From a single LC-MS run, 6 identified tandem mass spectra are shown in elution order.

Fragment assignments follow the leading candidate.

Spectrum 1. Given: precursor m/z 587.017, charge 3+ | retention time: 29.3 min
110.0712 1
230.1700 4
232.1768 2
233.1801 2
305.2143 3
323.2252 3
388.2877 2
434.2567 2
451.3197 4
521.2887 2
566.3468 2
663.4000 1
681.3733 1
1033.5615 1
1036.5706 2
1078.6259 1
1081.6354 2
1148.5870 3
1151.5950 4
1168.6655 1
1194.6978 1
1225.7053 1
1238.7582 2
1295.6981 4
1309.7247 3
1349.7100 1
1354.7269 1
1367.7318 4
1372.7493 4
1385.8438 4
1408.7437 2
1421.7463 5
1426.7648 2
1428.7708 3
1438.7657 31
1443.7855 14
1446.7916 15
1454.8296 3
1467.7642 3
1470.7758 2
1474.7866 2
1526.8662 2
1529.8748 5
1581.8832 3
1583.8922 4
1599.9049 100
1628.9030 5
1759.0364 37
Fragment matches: whole tag (305.2143), b1+ (434.2567), y1+ (451.3197), b2+ (521.2887), y6++ (663.4000), y5+ (1238.7582), parent+ (1759.0364)
Possible sequences: {"[TMTpro]-ESPK[TMTpro]EEK[TMTpro]": "highly likely, 90%"}
Observed mass: 1758.029 Da

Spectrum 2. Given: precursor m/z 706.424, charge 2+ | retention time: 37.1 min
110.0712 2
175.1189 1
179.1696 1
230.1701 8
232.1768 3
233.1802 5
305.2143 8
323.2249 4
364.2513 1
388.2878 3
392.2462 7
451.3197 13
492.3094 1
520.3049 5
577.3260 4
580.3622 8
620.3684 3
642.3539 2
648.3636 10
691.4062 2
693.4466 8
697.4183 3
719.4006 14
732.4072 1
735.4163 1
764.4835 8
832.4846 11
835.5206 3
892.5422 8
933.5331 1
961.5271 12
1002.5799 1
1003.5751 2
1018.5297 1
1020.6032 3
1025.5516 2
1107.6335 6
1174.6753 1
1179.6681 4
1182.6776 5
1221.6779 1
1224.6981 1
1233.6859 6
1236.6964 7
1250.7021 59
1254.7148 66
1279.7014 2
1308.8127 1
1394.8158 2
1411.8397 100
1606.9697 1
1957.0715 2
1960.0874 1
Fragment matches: whole tag (305.2143), a1+ (364.2513), b1+ (392.2462), y1+ (451.3197), a2+ (492.3094), b2+ (520.3049), b3+ (577.3260), y2+ (580.3622), a4+ (620.3684), b4+ (648.3636), a5+ (691.4062), y3+ (693.4466), parent-H2O++ (697.4183), b5+ (719.4006), y4+ (764.4835), b6+ (832.4846), y5+ (835.5206), y6+ (892.5422), a7+ (933.5331), b7+ (961.5271), y7-NH3+ (1003.5751), y7+ (1020.6032), parent+ (1411.8397)
Possible sequences: {"[TMTpro]-SQGAALEK[TMTpro]": "almost certain, 99%"}
Observed mass: 1410.833 Da

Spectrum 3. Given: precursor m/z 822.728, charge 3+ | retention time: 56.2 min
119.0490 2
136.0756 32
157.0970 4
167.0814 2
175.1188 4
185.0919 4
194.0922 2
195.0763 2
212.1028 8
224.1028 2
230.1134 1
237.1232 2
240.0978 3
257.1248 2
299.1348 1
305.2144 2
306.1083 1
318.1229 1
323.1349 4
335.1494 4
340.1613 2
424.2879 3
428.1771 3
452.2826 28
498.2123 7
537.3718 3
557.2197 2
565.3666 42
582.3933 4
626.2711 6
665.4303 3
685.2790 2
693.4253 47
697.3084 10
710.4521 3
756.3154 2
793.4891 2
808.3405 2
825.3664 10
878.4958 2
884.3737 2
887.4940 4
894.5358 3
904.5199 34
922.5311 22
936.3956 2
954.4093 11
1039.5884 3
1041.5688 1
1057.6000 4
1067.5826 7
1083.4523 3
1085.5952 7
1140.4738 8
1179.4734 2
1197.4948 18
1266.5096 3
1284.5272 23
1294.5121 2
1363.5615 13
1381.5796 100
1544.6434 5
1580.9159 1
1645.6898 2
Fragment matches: Imm-Y (136.0756), internal PS-CO (157.0970), internal PS-H2O (167.0814), y1+ (175.1188), internal PS (185.0919), internal QT-H2O (212.1028), internal QT (230.1134), internal QQ (257.1248), internal PSGG (299.1348), whole tag (305.2144), y2-NH3+ (318.1229), y2+ (335.1494), a1+ (424.2879), internal PSGGE (428.1771), b1+ (452.2826), y3+ (498.2123), a2+ (537.3718), internal PSGGEE (557.2197), b2+ (565.3666), y4+ (626.2711), a3+ (665.4303), b3+ (693.4253), y5+ (697.3084), y6-NH3+ (808.3405), y6+ (825.3664), a5+ (894.5358), b5-H2O+ (904.5199), b5+ (922.5311), y7-H2O+ (936.3956), y7+ (954.4093), a6+ (1057.6000), b6-H2O+ (1067.5826), y8+ (1083.4523), b6+ (1085.5952), y9+ (1140.4738), y10-H2O+ (1179.4734), y10+ (1197.4948), y11-H2O+ (1266.5096), y11+ (1284.5272), y12-H2O+ (1363.5615), y12+ (1381.5796), y13+ (1544.6434), y14+ (1645.6898)
Possible sequences: {"[TMTpro]-FIQQTYPSGGEEQAQYC[Carbamidomethyl]R": "almost certain, 99%"}
Observed mass: 2465.162 Da

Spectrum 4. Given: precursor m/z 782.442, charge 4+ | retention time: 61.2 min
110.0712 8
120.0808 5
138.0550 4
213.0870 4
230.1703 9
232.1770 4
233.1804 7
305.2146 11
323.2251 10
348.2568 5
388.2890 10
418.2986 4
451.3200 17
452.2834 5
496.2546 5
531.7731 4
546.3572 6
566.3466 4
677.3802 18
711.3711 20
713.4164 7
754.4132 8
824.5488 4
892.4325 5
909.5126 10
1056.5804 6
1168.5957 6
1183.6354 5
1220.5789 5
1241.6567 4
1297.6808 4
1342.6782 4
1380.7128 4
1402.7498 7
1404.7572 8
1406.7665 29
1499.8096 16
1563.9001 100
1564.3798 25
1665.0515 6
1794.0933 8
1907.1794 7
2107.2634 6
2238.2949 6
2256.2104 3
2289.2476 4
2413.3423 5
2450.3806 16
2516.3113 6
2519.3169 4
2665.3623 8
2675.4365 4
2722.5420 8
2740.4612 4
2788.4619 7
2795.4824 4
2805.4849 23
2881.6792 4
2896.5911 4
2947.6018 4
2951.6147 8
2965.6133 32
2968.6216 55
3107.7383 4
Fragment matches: Imm-F (120.0808), whole tag (305.2146), y1+ (451.3200), b3+ (677.3802), b8+ (1220.5789), y6+ (1665.0515), y7+ (1794.0933), y8+ (1907.1794), y10+ (2107.2634), y11+ (2238.2949), y13+ (2450.3806)
Possible sequences: {"[Acetyl]-SDK[TMTpro]PDMAEIEK[TMTpro]FDK[TMTpro]SK[TMTpro]": "highly likely, 90%"}
Observed mass: 3125.739 Da

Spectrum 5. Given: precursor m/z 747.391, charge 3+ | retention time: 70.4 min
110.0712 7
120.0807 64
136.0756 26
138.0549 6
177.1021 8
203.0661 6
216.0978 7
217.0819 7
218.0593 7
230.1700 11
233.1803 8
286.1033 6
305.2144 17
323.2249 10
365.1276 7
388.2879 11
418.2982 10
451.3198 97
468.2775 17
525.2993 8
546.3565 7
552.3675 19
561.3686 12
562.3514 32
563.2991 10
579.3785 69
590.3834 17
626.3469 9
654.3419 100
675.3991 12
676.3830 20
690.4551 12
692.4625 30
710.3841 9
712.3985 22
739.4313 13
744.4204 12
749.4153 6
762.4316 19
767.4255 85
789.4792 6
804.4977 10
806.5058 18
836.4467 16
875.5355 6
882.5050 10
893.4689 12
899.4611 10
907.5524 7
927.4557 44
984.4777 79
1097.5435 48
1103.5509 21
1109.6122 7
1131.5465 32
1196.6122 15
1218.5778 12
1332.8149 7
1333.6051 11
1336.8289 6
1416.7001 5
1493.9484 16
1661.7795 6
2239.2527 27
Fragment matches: Imm-F (120.0807), Imm-Y (136.0756), internal SD (203.0661), internal TN (216.0978), internal DT (217.0819), internal C[Carbamidomethyl]G (218.0593), whole tag (305.2144), internal C[Carbamidomethyl]GF (365.1276), y1+ (451.3198), b1+ (468.2775), b2+ (525.2993), y2-H2O+ (561.3686), y2-NH3+ (562.3514), y2+ (579.3785), a3+ (626.3469), b3+ (654.3419), y3+ (692.4625), a4+ (739.4313), b4-H2O+ (749.4153), b4+ (767.4255), y4-NH3+ (789.4792), y4+ (806.5058), a5+ (899.4611), y5+ (907.5524), b5+ (927.4557), b6+ (984.4777), a7+ (1103.5509), y7+ (1109.6122), b7+ (1131.5465), b8+ (1218.5778), b9+ (1333.6051), b12+ (1661.7795)
Possible sequences: {"[TMTpro]-YGEIC[Carbamidomethyl]GFSDTNLQK[TMTpro]": "almost certain, 99%"}
Observed mass: 2239.151 Da

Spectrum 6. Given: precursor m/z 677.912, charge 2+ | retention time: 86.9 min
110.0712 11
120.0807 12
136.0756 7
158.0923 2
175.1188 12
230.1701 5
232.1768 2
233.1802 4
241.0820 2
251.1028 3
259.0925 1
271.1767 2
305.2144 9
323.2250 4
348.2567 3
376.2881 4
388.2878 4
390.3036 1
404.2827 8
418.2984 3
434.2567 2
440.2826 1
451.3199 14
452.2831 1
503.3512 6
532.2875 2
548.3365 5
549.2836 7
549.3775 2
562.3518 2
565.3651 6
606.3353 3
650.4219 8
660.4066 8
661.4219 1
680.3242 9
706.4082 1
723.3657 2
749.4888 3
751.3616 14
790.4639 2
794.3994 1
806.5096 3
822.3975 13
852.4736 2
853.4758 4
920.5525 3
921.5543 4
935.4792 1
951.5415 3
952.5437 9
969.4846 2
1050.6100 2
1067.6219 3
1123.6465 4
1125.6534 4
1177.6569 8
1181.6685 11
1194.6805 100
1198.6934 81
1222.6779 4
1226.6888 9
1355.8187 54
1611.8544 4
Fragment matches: Imm-F (120.0807), y1-NH3+ (158.0923), y1+ (175.1188), y2-NH3+ (271.1767), whole tag (305.2144), a1+ (376.2881), b1+ (404.2827), b2+ (503.3512), y4-NH3+ (532.2875), y5+ (606.3353), b3+ (650.4219), b4+ (749.4888), b5+ (806.5096), y7+ (852.4736), b6+ (920.5525), y8+ (951.5415), b7+ (1067.6219)
Possible sequences: {"[TMTpro]-VVFVGNFLR": "highly likely, 90%"}
Observed mass: 1353.809 Da

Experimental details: Sampled organism(s): Rattus norvegicus. Conditions of this sample: material: hippocampus; time: aged (70 weeks old at start); tmt mix: ethanol gavage and water gavage rats; fraction: 2. For digestion, trypsin was used. Instrument = Q Exactive HF.